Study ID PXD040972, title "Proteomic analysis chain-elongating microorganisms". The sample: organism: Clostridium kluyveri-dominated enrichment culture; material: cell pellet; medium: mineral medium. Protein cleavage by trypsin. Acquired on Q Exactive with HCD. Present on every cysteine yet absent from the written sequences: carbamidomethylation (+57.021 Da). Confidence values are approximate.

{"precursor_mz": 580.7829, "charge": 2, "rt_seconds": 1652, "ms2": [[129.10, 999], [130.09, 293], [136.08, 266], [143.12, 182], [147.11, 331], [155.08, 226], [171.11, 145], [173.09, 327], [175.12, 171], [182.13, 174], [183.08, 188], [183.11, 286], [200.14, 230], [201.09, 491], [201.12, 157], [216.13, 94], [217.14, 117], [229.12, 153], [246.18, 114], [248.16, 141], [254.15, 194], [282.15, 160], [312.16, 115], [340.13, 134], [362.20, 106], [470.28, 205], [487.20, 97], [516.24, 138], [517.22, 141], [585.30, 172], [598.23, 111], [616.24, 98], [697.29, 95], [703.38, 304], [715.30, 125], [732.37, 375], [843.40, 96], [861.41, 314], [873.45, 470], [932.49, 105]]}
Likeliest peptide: EAVEFDSHVK
Est. probability: 99%
PTMs: none
Chemical formula: C51H77N13O18
Precursor mass error: +0.3 ppm
Matched intensity: 50%
Backbone bonds with an ion: 7 of 9
Peak labels:
| m/z | ion |
|---|---|
| 147.11 | y1 |
| 246.18 | y2 |
| 470.28 | y4 |
| 585.30 | y5 |
| 732.37 | y6 |
| 861.41 | y7 |
| 201.09 | b2 |
| 129.10 | y1-H2O |
| 130.09 | y1-NH3 |
| 843.40 | y7-H2O |
| 183.08 | b2-H2O |
| 282.15 | b3-H2O |
| 173.09 | a2 |
| 340.13 | int DSH |
| 487.20 | int FDSH |